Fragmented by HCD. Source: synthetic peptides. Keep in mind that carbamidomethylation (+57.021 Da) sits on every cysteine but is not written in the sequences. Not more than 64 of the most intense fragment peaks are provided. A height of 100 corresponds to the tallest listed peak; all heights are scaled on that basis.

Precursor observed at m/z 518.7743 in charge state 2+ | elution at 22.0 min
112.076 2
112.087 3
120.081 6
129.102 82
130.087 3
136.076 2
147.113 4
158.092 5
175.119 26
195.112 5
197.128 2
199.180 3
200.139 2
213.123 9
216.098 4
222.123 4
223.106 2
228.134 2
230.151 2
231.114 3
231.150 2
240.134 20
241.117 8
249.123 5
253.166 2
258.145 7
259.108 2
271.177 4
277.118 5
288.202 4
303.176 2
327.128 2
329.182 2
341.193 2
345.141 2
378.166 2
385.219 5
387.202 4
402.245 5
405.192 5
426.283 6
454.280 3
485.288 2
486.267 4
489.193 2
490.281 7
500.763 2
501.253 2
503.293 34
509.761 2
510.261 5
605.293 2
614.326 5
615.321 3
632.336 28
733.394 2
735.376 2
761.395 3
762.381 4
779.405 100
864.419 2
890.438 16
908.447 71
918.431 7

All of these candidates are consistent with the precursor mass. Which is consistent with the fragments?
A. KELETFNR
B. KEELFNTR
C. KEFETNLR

Candidate C. b and y ions matched in the spectrum: 4 for A, 5 for B and 8 for C.

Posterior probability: 0.99
Interpreted peaks:
- 175.12: y1
- 288.20: y2
- 402.25: y3
- 503.29: y4
- 632.34: y5
- 779.41: y6
- 908.45: y7
- 258.15: b2
- 158.09: y1-17
- 271.18: y2-17
- 385.22: y3-17
- 486.27: y4-17
- 614.33: y5-18
- 761.40: y6-18
- 762.38: y6-17
- 890.44: y7-18
- 240.13: b2-18
- 241.12: b2-17
- 387.20: b3-18
- 230.15: a2
- 510.26: precursor-17(2+)
- 200.14: internal NL-28
- 216.10: internal TN
- 228.13: internal NL
- 249.12: internal EF-28
- 259.11: internal EF-18
- 277.12: internal EF
- 327.13: internal ETN-18
- 329.18: internal TNL
- 345.14: internal ETN
- 378.17: internal FET
- 112.09: immonium R-17
- 120.08: immonium F